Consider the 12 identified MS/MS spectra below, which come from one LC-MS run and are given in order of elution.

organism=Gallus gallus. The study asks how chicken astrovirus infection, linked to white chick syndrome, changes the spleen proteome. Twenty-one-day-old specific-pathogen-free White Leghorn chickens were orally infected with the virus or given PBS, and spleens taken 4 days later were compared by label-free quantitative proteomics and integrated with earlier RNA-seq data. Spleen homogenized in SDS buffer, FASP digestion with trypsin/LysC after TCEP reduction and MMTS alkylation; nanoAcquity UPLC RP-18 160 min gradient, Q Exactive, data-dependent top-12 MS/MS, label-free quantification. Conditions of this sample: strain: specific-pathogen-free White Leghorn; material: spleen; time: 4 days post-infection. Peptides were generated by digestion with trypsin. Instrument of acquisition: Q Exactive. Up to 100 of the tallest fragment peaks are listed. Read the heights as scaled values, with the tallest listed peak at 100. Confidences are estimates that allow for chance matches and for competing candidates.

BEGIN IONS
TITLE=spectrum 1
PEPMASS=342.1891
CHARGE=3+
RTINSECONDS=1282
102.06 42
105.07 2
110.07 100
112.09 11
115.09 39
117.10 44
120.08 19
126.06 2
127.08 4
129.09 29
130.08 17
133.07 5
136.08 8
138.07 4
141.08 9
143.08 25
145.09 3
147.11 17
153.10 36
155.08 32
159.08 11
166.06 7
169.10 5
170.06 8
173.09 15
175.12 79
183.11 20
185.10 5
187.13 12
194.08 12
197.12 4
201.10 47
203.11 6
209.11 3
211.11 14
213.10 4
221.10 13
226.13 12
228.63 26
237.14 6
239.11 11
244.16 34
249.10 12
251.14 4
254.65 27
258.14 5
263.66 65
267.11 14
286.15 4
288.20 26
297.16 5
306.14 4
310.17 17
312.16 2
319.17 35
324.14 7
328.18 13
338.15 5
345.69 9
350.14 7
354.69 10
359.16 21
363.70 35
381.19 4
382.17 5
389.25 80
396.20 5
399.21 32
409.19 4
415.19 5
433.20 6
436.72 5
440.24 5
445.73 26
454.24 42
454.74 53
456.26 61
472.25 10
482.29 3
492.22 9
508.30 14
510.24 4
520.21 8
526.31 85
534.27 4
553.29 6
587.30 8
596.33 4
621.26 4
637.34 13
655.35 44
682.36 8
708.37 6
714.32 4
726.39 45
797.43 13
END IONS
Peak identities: 175.12 [y(1)+ +R], 288.20 [y(2)+ +L], 389.25 [y(3)+ +T], 526.31 [y(4)+ +H], 263.66 [y(4)++], 655.35 [y(5)+ +E], 328.18 [y(5)++], 726.39 [y(6)+ +A], 363.70 [y(6)++], 797.43 [y(7)+ +A], 399.21 [y(7)++], 508.30 [y(4)-H2O+], 254.65 [y(4)-H2O++], 637.34 [y(5)-H2O+], 319.17 [y(5)-H2O++], 708.37 [y(6)-H2O+], 354.69 [y(6)-H2O++], 454.24 [y(8)-H2O++], 454.74 [y(8)-NH3++], 211.11 [b(2)-NH3+], 221.10 [internal HT-H2O], 239.11 [internal HT], 249.10 [internal EH-H2O], 267.11 [internal EH], 338.15 [internal AEH], 102.06 [immonium E], 110.07 [immonium H], 112.09 [immonium R-NH3]
Best match: VQAAEHTLR
Probability correct: 0.99
Modifications: none; Theoretical neutral mass: 1023.5461 Da; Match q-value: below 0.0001; Protein's organism: Gallus gallus

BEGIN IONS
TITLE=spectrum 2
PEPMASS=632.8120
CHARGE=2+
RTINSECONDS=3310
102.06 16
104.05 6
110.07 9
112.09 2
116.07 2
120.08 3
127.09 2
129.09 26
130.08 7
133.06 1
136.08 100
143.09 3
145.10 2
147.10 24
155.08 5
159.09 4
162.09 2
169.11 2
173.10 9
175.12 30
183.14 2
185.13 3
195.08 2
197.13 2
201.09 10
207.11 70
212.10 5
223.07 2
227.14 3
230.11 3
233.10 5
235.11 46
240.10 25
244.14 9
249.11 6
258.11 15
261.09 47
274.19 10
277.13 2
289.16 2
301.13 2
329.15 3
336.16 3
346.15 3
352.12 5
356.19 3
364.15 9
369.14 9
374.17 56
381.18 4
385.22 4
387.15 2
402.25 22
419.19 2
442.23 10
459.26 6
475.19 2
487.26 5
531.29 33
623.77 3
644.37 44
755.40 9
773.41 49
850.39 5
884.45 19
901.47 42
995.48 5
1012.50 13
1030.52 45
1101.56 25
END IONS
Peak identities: 175.12 [y(1)+ +R], 274.19 [y(2)+ +V], 402.25 [y(3)+ +Q], 531.29 [y(4)+ +E], 644.37 [y(5)+ +L], 773.41 [y(6)+ +E], 901.47 [y(7)+ +Q], 1030.52 [y(8)+ +E], 1101.56 [y(9)+ +A], 235.11 [b(2)+ +YA], 364.15 [b(3)+ +E], 385.22 [y(3)-NH3+], 884.45 [y(7)-NH3+], 442.23 [y(7)-H2O++], 1012.50 [y(8)-H2O+], 207.11 [a(2)+], 336.16 [a(3)+], 329.15 [internal AEQ], 369.14 [internal EQE-H2O], 387.15 [internal EQE], 102.06 [immonium E], 112.09 [immonium R-NH3], 136.08 [immonium Y]
Best match: YAEQELEQVR
Probability correct: 0.99
Modifications: none; Theoretical neutral mass: 1263.6095 Da; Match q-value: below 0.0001

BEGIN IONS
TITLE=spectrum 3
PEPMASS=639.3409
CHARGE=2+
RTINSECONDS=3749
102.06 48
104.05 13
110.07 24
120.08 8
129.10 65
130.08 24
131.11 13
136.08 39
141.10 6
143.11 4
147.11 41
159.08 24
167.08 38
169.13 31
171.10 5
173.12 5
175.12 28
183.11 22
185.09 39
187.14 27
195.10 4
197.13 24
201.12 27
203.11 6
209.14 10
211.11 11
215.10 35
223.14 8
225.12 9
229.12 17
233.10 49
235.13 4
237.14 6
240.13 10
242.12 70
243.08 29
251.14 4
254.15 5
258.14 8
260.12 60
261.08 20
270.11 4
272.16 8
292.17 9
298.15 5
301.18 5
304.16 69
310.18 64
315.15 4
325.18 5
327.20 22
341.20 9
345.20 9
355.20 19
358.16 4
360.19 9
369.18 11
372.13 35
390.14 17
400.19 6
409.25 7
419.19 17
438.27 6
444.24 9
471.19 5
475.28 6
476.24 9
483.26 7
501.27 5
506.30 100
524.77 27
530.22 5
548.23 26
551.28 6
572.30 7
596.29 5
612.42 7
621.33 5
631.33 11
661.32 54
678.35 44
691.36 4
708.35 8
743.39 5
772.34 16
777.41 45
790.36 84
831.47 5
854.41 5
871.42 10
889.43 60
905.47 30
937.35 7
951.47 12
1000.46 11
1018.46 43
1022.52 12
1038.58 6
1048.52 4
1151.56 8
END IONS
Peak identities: 147.11 [y(1)+ +K], 310.18 [y(2)+ +Y], 409.25 [y(3)+ +V], 506.30 [y(4)+ +P], 621.33 [y(5)+ +D], 678.35 [y(6)+ +G], 777.41 [y(7)+ +V], 905.47 [y(8)+ +Q], 159.08 [b(2)+ +TG], 260.12 [b(3)+ +T], 501.27 [b(5)+ +IQ], 129.10 [y(1)-H2O+], 292.17 [y(2)-H2O+], 661.32 [y(6)-NH3+], 444.24 [y(8)-H2O++], 355.20 [b(4)-H2O+], 483.26 [b(5)-H2O+], 951.47 [b(10)-NH3+], 254.15 [internal GTI-H2O], 270.11 [internal GDP], 272.16 [internal GTI], 360.19 [internal PVY], 369.18 [internal VGDP], 400.19 [internal QVGD], 136.08 [immonium Y]
Best match: TGTIQVGDPVYK
Probability correct: 0.99
Modifications: none; Theoretical neutral mass: 1276.6663 Da; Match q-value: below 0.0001; Protein's organism: Gallus gallus
Another precursor seems to contribute: EMEVELEDER, 2+, precursor 639.78. Ions: 175.12 [y(1)+], 304.16 [y(2)+], 419.19 [y(3)+], 548.23 [y(4)+], 790.36 [y(6)+], 889.43 [y(7)+]

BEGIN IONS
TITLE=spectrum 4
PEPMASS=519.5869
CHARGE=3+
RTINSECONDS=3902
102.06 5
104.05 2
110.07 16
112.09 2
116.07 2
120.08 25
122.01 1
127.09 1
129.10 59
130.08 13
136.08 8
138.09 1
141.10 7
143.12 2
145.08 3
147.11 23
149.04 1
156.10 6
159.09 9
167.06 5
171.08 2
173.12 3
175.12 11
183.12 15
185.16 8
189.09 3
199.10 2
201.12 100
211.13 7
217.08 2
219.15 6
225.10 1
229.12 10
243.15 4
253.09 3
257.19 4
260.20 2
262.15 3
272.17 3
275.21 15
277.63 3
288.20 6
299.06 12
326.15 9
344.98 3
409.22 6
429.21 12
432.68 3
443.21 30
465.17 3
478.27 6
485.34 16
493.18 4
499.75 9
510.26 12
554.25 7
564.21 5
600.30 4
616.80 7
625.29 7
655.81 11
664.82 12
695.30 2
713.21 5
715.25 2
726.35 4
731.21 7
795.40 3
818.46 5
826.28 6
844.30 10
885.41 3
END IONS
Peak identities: 147.11 [y(1)+ +K], 275.21 [y(2)+ +K], 485.34 [y(4)+ +PI], 818.46 [y(7)+ +AC(mmts)I], 478.27 [y(8)++ +H], 600.30 [y(10)++ +ED], 664.82 [y(11)++ +E], 229.12 [b(2)+ +DL], 129.10 [y(1)-H2O+], 257.19 [y(2)-H2O+], 655.81 [y(11)-H2O++], 201.12 [a(2)+], 102.06 [immonium E], 110.07 [immonium H]
Best match: DLEEDHAC(mmts)IPIKK
Probability correct: 0.99
Modifications: methylthio (MMTS) blocking on C8; Theoretical neutral mass: 1555.7375 Da; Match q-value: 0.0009; Protein's organism: Gallus gallus

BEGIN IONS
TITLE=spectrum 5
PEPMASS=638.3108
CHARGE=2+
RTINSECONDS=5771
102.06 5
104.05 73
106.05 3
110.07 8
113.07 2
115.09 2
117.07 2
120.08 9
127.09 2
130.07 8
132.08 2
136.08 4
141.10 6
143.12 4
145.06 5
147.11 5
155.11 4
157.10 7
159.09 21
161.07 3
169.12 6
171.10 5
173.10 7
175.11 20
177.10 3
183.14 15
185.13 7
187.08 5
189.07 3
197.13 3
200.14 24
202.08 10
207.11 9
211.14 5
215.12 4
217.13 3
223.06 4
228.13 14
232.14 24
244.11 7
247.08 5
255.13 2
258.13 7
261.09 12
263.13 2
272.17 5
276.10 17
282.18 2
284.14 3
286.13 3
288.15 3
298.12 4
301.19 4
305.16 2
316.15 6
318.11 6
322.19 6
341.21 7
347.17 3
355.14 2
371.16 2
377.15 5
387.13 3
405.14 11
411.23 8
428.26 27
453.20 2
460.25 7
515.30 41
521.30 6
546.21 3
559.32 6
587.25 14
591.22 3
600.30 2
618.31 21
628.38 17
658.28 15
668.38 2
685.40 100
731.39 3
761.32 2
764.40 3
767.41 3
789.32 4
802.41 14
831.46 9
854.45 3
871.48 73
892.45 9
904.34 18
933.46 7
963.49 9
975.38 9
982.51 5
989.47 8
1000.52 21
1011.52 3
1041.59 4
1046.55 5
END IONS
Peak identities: 232.14 [y(2)+ +GR], 428.26 [y(4)+ +PV], 515.30 [y(5)+ +S], 628.38 [y(6)+ +L], 685.40 [y(7)+ +G], 871.48 [y(8)+ +W], 1000.52 [y(9)+ +E], 145.06 [b(2)+ +SG], 276.10 [b(3)+ +M], 405.14 [b(4)+ +E], 591.22 [b(5)+ +W], 761.32 [b(7)+ +GL], 411.23 [y(4)-NH3+], 668.38 [y(7)-NH3+], 854.45 [y(8)-NH3+], 982.51 [y(9)-H2O+], 387.13 [b(4)-H2O+], 117.07 [a(2)+], 377.15 [a(4)+], 157.10 [internal VG], 161.07 [internal GM-CO], 189.07 [internal GM], 197.13 [internal PV], 261.09 [internal ME], 318.11 [internal GME], 102.06 [immonium E], 104.05 [immonium M], 159.09 [immonium W]
Best match: SGMEWGLSPVGR
Probability correct: 0.99
Modifications: none; Theoretical neutral mass: 1274.6078 Da; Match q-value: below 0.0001; Protein's organism: Gallus gallus

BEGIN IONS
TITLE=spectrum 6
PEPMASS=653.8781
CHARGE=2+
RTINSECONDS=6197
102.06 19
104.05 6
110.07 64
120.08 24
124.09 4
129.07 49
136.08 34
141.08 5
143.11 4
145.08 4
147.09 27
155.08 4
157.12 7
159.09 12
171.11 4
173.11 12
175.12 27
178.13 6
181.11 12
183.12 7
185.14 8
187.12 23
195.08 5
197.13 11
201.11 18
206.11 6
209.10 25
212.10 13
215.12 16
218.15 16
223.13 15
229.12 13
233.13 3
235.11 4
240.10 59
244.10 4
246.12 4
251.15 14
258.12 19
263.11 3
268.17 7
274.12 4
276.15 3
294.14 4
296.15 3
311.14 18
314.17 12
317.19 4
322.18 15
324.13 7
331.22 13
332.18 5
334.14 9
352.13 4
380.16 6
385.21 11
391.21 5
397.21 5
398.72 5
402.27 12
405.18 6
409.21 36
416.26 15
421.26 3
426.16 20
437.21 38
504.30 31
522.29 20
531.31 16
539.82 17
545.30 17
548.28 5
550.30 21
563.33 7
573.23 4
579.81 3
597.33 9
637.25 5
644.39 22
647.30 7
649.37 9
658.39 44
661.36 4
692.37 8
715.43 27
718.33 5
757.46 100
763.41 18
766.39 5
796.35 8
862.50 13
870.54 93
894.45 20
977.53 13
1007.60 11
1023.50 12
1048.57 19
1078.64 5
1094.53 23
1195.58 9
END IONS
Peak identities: 175.12 [y(1)+ +R], 416.26 [y(3)+ +QL], 545.30 [y(4)+ +E], 658.39 [y(5)+ +L], 757.46 [y(6)+ +V], 870.54 [y(7)+ +L], 1007.60 [y(8)+ +H], 504.30 [y(8)++], 1078.64 [y(9)+ +A], 539.82 [y(9)++], 597.33 [y(10)++ +D], 229.12 [b(2)+ +LD], 437.21 [b(4)+ +AH], 550.30 [b(5)+ +L], 649.37 [b(6)+ +V], 531.31 [y(9)-NH3++], 324.13 [internal DAH], 421.26 [internal AHLV], 102.06 [immonium E], 110.07 [immonium H]
Best match: LDAHLVLEQLR
Probability correct: 0.99
Modifications: none; Theoretical neutral mass: 1305.7405 Da; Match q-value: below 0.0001; Protein's organism: Gallus gallus

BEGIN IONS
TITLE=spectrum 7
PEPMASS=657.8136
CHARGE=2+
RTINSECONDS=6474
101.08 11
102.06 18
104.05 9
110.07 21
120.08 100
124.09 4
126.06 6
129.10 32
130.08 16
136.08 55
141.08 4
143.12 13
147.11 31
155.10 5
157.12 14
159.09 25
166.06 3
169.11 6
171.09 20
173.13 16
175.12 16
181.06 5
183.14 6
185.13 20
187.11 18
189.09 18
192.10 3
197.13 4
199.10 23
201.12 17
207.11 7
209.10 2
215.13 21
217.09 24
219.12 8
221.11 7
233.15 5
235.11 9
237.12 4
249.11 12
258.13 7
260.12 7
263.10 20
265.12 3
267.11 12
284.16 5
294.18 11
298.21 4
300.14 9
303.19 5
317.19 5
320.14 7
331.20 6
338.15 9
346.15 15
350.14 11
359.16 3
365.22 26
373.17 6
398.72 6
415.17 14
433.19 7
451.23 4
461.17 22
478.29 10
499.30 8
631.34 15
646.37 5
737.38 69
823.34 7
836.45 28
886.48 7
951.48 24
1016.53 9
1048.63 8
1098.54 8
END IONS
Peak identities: 365.22 [y(3)+ +FAK], 737.38 [y(7)+], 836.45 [y(8)+ +V], 951.48 [y(9)+ +D], 1098.54 [y(10)+ +F], 461.17 [b(4)-H2O+], 102.06 [a(1)+], 189.09 [a(2)+], 350.14 [internal SFD], 359.16 [internal DVGS], 373.17 [internal GSDI], 120.08 [immonium F]
Best match: ESFDVGSDIFAK
Probability correct: 0.90
Modifications: none; Theoretical neutral mass: 1313.6139 Da; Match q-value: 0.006

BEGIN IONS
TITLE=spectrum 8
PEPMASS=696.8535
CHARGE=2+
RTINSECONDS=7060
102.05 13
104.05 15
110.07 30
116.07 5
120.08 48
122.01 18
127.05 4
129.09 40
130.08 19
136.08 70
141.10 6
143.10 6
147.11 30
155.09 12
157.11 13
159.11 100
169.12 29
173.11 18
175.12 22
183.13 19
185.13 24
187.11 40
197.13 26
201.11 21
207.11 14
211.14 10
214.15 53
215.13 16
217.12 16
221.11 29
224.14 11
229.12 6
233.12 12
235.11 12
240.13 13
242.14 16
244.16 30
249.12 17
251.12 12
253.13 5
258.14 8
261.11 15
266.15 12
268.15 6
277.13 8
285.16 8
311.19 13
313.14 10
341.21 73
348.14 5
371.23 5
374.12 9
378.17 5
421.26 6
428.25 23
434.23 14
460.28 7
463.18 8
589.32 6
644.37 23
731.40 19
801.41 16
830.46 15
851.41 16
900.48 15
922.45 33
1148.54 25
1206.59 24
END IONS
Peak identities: 147.11 [y(1)+ +K], 460.28 [y(4)+ +AEL], 589.32 [y(5)+ +E], 851.41 [y(7)+ +DF], 922.45 [y(8)+ +A], 1206.59 [y(11)+ +GNL], 187.11 [b(2)+ +SV], 371.23 [y(3)-H2O+], 102.05 [immonium E]
Best match: SVGNLADFEAELK
Probability correct: 0.90
Modifications: none; Theoretical neutral mass: 1391.6933 Da; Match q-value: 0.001; Protein's organism: Gallus gallus
Another precursor seems to contribute: QIC(mmts)VVMLESPPK, 2+, precursor 695.35. Ions: 428.25 [y(4)+], 801.41 [y(7)+], 900.48 [y(8)+], 1148.54 [y(10)+]

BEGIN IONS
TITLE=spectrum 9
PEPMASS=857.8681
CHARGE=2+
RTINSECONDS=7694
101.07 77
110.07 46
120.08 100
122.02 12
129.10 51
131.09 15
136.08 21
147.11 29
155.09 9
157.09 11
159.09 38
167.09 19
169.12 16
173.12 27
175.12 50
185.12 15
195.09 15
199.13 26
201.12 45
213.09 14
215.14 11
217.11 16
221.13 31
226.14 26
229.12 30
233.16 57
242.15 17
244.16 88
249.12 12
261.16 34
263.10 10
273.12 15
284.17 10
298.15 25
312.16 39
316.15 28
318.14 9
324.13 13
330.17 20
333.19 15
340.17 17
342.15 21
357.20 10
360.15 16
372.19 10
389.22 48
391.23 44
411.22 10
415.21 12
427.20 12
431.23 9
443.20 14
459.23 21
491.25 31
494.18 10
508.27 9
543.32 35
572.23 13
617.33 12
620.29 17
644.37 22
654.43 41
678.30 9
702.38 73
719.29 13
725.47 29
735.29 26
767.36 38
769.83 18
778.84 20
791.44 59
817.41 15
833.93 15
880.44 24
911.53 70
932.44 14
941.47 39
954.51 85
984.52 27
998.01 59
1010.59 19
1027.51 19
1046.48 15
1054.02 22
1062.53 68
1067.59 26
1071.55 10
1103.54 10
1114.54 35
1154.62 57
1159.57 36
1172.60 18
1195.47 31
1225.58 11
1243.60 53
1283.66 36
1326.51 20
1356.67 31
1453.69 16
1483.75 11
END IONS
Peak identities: 147.11 [y(1)+ +K], 391.23 [y(3)+ +FP], 702.38 [y(6)+ +PDV], 817.41 [y(7)+ +D], 932.44 [y(8)+ +D], 1046.48 [y(9)+ +N], 1195.47 [y(10)+ +C(mmts)], 1326.51 [y(11)+ +M], 261.16 [b(2)+ +FL], 389.22 [b(3)+ +Q], 372.19 [b(3)-NH3+], 233.16 [a(2)+], 101.07 [immonium Q], 120.08 [immonium F]
Best match: FLQMC(mmts)NDDPDVFPK
Probability correct: 0.99
Modifications: methylthio (MMTS) blocking on C5; Theoretical neutral mass: 1713.7201 Da; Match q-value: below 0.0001; Protein's organism: Gallus gallus
Another precursor seems to contribute: SANSLESFIFETQDK, 2+, precursor 858.41. Ions: 273.12 [b(3)+], 360.15 [b(4)+], 620.29 [y(5)+], 767.36 [y(6)+], 880.44 [y(7)+], 1027.51 [y(8)+], 1114.54 [y(9)+], 1225.58 [b(11)+], 1356.67 [y(11)+]

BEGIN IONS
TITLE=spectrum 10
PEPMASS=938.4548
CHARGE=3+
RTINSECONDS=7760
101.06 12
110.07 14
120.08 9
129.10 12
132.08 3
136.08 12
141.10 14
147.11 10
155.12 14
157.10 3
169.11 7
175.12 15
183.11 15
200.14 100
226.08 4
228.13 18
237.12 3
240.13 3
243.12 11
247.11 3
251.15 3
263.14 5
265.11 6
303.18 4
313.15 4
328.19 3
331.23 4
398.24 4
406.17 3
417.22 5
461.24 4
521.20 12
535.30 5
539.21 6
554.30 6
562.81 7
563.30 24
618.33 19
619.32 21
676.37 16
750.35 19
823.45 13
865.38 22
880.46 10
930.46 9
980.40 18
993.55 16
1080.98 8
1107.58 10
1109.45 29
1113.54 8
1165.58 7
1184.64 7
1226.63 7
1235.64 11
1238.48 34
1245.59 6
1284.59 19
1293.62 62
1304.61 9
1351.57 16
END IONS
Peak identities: 175.12 [y(1)+ +R], 303.18 [y(2)+ +Q], 417.22 [y(3)+ +N], 619.32 [y(5)+ +TT], 750.35 [y(6)+ +M], 865.38 [y(7)+ +D], 980.40 [y(8)+ +D], 1109.45 [y(9)+ +E], 1238.48 [y(10)+ +E], 1351.57 [y(11)+ +L], 1080.98 [y(18)++], 1293.62 [y(23)++], 228.13 [b(2)+ +NI], 1107.58 [b(11)+], 554.30 [b(11)++], 1284.59 [y(23)-H2O++], 200.14 [a(2)+], 251.15 [internal LH], 313.15 [internal PASG], 110.07 [immonium H], 120.08 [immonium F]
Best match: NIPASGLHLFGINQLEEDDMTTNQR
Probability correct: 0.99
Modifications: none; Theoretical neutral mass: 2812.3450 Da; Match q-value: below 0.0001; Protein's organism: Gallus gallus

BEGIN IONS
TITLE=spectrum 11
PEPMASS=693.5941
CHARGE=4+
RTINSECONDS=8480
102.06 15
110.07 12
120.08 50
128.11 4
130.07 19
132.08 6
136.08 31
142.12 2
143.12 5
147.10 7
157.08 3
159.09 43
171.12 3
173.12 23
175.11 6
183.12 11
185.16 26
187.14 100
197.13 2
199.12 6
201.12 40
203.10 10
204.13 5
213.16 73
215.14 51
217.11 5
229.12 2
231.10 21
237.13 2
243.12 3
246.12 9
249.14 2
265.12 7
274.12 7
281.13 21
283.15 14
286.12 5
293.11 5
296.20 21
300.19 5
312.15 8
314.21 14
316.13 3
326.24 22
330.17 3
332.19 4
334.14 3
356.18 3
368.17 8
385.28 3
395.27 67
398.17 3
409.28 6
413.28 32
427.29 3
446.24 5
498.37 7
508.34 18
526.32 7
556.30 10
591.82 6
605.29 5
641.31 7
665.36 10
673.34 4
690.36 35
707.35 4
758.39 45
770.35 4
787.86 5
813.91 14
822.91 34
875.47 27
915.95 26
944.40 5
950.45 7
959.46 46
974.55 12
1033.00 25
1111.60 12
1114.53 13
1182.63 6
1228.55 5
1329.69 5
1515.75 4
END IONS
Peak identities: 204.13 [y(2)+ +GK], 332.19 [y(3)+ +Q], 446.24 [y(4)+ +N], 690.36 [y(6)+ +PF], 875.47 [y(8)+ +GK], 974.55 [y(9)+ +V], 1111.60 [y(10)+ +H], 556.30 [y(10)++], 1182.63 [y(11)+ +A], 591.82 [y(11)++], 665.36 [y(12)++ +F], 758.39 [y(14)++ +GE], 822.91 [y(15)++ +E], 915.95 [y(16)++ +W], 959.46 [y(17)++ +S], 1033.00 [y(18)++ +F], 1114.53 [y(19)++ +Y], 215.14 [b(2)+ +TL], 314.21 [b(3)+ +V], 707.35 [b(6)+ +TEY], 813.91 [y(15)-H2O++], 950.45 [y(17)-H2O++], 197.13 [b(2)-H2O+], 296.20 [b(3)-H2O+], 201.12 [internal VT], 203.10 [internal TE-CO], 231.10 [internal TE], 237.13 [internal HV], 246.12 [internal SW-CO], 265.12 [internal EY-CO], 274.12 [internal SW], 293.11 [internal EY], 312.15 [internal VTE-H2O], 330.17 [internal VTE], 334.14 [internal GEF], 398.17 [internal YFS], 102.06 [immonium E], 110.07 [immonium H], 120.08 [immonium F], 136.08 [immonium Y], 159.09 [immonium W]
Best match: TLVTEYFSWEGEFAHVGKPFNQGK
Probability correct: 0.99
Modifications: none; Theoretical neutral mass: 2770.3391 Da; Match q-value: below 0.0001

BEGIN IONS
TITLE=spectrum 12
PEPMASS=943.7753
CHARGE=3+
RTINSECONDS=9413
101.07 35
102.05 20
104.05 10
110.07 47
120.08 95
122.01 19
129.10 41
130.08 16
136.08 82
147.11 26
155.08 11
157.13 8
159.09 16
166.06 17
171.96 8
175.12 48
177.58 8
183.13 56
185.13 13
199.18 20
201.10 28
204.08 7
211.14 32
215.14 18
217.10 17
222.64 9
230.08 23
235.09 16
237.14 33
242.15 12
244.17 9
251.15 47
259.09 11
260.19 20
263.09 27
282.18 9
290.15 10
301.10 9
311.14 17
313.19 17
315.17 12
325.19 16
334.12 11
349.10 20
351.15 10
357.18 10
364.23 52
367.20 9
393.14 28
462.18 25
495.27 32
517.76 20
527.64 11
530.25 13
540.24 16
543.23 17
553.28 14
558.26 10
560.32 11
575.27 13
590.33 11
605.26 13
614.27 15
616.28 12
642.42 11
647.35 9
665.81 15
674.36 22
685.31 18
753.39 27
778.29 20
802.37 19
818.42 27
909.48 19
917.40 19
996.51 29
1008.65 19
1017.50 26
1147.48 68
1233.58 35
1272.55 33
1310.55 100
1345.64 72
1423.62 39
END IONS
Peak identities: 147.11 [y(1)+ +K], 260.19 [y(2)+ +L], 560.32 [y(4)+ +NW], 674.36 [y(5)+ +N], 1017.50 [y(8)+ +EDV], 1233.58 [y(10)+ +TD], 251.15 [b(2)+ +IH], 364.23 [b(3)+ +I], 495.27 [b(4)+ +M], 818.42 [b(7)+ +PPE], 1272.55 [b(11)+], 685.31 [b(12)++ +P], 129.10 [y(1)-H2O+], 558.26 [y(9)-NH3++], 665.81 [y(11)-NH3++], 517.76 [b(9)-H2O++], 553.28 [b(10)-H2O++], 325.19 [internal PLN], 102.05 [immonium E], 104.05 [immonium M], 110.07 [immonium H], 120.08 [immonium F], 159.09 [immonium W]
Best match: IHIMPPEFSAC(mmts)PLNTDEDVNNWLK
Probability correct: 0.99
Modifications: methylthio (MMTS) blocking on C11; Theoretical neutral mass: 2828.2972 Da; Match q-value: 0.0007; Protein's organism: Gallus gallus